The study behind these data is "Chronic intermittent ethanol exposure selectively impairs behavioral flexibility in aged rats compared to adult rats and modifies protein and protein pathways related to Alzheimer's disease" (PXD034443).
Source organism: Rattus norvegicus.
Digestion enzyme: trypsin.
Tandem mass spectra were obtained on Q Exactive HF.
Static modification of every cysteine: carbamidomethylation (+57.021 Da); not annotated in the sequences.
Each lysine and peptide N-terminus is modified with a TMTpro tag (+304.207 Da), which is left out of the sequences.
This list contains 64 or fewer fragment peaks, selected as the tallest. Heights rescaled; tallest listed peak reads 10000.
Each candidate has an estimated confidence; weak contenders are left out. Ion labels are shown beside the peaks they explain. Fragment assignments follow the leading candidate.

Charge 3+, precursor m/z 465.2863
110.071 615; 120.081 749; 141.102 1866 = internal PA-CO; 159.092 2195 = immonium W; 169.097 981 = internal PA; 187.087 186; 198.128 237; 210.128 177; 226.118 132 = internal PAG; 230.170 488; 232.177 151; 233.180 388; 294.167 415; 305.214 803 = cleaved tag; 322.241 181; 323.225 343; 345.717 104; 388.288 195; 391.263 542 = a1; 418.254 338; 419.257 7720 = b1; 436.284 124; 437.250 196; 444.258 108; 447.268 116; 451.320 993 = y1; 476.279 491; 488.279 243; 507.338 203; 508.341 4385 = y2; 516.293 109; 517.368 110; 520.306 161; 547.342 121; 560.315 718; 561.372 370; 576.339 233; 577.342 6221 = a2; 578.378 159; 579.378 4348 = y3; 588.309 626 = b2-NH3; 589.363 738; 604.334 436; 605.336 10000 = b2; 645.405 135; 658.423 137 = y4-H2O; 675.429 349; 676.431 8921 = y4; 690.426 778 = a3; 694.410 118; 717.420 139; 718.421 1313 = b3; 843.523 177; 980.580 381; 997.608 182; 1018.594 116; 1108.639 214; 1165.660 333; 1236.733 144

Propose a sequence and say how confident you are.
NWIPAGK, 99%